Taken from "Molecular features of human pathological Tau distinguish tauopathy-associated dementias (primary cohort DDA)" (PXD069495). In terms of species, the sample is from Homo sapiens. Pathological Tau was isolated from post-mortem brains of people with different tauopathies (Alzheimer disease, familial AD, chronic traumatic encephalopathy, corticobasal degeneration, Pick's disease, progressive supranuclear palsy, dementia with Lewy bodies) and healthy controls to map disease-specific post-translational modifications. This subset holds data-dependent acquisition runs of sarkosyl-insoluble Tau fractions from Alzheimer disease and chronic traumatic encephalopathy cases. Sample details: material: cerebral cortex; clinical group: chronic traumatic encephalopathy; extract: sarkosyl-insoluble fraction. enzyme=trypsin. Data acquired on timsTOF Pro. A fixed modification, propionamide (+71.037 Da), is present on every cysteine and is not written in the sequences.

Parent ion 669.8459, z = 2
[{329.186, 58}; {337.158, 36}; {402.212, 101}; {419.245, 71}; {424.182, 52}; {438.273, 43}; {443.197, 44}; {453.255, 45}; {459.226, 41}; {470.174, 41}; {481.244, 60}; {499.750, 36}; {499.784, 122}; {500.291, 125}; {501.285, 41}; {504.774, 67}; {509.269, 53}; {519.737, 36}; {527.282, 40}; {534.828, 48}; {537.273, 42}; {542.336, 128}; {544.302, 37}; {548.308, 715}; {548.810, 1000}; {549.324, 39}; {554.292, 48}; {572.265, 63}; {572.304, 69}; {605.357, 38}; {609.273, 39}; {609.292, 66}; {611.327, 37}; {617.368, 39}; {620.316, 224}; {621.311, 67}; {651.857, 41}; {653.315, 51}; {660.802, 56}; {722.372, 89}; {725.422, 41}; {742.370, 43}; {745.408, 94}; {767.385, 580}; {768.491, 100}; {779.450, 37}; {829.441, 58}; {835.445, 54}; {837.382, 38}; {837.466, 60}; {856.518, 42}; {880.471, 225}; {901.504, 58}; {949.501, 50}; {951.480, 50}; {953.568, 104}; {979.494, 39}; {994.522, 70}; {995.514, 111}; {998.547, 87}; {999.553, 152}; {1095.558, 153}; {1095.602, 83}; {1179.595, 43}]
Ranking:
  SGVTNLFSNPFR, probability 0.99
Mods: none; Elemental formula: C60H91N17O18; Intensity explained: 26%; Protein: 85/88 kDa calcium-independent phospholipase A2 (PLA2G6, O60733); Position in protein: 12-23; Taxon: Homo sapiens; Measured neutral mass: 1337.677 Da; Specificity: one end was not made by the enzyme
Ion assignments:
767.385	y(6)
880.471	y(7)
620.316	y(5)
1095.558	y(9)
402.212	y(3)-NH3
419.245	y(3)
994.522	y(8)
572.304	b(6)
329.186	int(TNL)
554.292	b(6)-H2O
459.226	b(5)